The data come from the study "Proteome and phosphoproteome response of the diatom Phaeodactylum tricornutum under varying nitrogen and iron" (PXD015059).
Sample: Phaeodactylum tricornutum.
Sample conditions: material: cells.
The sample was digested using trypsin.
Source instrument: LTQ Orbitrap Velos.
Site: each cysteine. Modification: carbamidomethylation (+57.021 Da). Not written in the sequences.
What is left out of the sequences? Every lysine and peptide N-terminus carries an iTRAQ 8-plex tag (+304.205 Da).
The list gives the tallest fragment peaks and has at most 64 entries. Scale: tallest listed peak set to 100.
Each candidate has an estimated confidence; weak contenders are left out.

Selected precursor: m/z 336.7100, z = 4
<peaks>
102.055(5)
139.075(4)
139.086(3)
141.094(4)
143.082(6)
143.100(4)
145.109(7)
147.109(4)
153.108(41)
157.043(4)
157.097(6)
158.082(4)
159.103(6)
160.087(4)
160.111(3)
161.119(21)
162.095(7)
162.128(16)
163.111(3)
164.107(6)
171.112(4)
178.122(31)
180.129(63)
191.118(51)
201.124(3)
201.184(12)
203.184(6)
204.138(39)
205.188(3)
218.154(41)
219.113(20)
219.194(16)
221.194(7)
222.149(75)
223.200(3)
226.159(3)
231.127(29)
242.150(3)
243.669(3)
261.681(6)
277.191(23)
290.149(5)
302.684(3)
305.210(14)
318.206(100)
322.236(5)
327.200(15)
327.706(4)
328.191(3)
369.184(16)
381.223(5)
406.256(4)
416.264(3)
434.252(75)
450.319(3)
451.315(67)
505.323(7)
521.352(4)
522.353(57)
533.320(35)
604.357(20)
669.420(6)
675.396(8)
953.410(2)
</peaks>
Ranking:
  EVAAFAK - 99%
Mods: only the fixed ones
Explained intensity: 29%
Measured neutral mass: 1342.811 Da
Stretches of unproven order: none
Assignments: 102.055 -> imm. E; 226.159 -> y(1)²⁺; 242.150 -> internal VAA; 261.681 -> y(2)²⁺; 290.149 -> internal AAF; 305.210 -> intact tag; 434.252 -> b(1); 451.315 -> y(1); 505.323 -> a(2); 522.353 -> y(2); 533.320 -> b(2); 604.357 -> b(3); 669.420 -> y(3); 675.396 -> b(4)